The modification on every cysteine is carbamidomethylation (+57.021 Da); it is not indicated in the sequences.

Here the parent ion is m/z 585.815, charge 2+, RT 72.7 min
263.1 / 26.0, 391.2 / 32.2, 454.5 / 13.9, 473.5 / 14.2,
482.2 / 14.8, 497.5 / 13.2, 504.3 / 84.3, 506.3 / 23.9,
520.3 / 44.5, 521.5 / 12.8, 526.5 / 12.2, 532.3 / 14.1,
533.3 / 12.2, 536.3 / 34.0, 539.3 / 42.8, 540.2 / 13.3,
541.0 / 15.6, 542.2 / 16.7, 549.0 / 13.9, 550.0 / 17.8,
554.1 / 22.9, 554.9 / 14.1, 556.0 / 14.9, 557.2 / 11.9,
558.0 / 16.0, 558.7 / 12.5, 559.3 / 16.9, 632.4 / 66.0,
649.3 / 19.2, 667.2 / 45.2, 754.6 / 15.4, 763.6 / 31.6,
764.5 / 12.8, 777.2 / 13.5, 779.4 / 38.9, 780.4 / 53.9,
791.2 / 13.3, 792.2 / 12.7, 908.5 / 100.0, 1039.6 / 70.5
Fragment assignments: y2 263.1, y4 539.3, y6 667.2, y7 780.4, b3 391.2, b4 504.3, b6 632.4, b7 779.4, b8 908.5, b9 1039.6, b9^2 520.3, y6-18 649.3, y4+i 540.2
Peptide matches:
- KYVIGAFEML: 99%
Mods: none; Elemental formula: C56H87N11O14S; Monoisotopic mass: 1169.6155 Da; Explained intensity: 59%; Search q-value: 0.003; Precursor neutral mass: 1169.615 Da

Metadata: Sample conditions: organism: Mus musculus gut microbiota; material: stool; treatment: 15N-labelled diet; mixture: labelled sample plus unlabelled day 0 reference. The protein sample was treated with trypsin for digestion. Instrument = LTQ Orbitrap Elite; fragmentation = CID. Low-resolution MS/MS; allow 0.5 m/z on fragment masses.